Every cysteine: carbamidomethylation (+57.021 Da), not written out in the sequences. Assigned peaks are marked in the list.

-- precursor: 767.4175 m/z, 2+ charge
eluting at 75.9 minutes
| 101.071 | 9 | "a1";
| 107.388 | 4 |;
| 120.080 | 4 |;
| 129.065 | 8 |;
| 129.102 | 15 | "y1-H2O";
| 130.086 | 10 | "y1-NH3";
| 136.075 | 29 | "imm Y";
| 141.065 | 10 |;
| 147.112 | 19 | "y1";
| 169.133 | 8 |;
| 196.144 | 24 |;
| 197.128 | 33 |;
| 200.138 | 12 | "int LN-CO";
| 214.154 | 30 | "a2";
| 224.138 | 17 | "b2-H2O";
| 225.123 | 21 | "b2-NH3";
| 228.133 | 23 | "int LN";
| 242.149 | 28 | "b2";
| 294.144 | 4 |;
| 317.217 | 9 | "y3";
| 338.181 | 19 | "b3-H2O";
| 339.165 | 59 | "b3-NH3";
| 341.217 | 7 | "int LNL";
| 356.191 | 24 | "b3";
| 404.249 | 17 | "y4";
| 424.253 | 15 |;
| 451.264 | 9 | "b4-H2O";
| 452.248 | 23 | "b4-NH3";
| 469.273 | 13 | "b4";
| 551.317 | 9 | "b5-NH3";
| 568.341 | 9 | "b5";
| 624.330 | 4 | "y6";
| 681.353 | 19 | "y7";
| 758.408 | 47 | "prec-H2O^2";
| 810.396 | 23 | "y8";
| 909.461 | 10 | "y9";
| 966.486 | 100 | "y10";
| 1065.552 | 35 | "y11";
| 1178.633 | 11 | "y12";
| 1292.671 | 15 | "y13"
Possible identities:
- QLNLVGVEGGYSGIK: 0.99
Theoretical neutral mass: 1532.8199 Da | Precursor mass error: +0.4 ppm | Share of listed intensity explained: 86% | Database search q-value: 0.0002 | From protein: Major antigen (Bma-lfi-1.2, A0A4E9EQ38) | Protein positions: 401-415 | Observed mass: 1532.820 Da

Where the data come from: Organism(s): Brugia malayi. The sample: material: whole worms; time: adult female; treatment: PNGase F deglycosylation in 18O water; extract: total tryptic peptides (no enrichment). The protease here was trypsin. Fragment spectra were generated by HCD and measured on Q Exactive.